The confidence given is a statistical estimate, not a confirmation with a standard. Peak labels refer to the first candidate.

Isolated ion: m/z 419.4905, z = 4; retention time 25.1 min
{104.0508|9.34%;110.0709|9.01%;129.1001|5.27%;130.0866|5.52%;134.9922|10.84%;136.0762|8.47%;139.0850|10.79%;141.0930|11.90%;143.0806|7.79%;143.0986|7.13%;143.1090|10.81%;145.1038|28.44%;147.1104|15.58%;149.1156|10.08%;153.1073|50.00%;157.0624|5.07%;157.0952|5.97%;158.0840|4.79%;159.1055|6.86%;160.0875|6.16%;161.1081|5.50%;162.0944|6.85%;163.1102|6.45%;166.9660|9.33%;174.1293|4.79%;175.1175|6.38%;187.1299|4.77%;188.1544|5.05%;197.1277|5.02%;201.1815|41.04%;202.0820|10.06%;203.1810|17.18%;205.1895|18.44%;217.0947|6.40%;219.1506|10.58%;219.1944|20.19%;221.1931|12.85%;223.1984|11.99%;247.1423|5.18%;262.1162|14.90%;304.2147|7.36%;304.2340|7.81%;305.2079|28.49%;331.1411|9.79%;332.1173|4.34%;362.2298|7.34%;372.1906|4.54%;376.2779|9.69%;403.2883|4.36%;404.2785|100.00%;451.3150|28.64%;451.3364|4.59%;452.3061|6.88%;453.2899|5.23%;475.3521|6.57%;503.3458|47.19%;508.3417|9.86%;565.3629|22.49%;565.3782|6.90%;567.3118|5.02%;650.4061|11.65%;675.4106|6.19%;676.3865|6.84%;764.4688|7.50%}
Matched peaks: y1 at 451.3150, y2 at 508.3417, y3 at 565.3629, b1 at 404.2785, b2 at 503.3458, b3 at 650.4061, b4 at 764.4688, y4-NH3 at 676.3865, a1 at 376.2779, a2 at 475.3521, Imm-M at 104.0508, cleaved tag at 305.2079
Top hit: (+304.21)-VVFNSMQGGK(+304.21)
Assignment confidence: secure, 99%
Modified residues: an iTRAQ 8-plex tag on the N-terminus and an iTRAQ 8-plex tag on K10; Chemical formula: C60[13C]14H123N19[15N]2O20S; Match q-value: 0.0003; Organism: Felis catus; Neutral mass: 1673.933 Da; Stretches of unproven order: S5-Q7

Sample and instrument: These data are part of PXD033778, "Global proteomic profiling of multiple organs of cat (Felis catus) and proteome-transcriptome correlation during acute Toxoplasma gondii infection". Material from Felis catus was analysed. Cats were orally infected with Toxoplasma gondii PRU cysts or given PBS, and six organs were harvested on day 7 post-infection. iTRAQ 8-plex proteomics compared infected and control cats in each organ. Sample details: time: 7 days post-infection. Peptides were produced with trypsin as the protease. Spectra were acquired on TripleTOF 5600.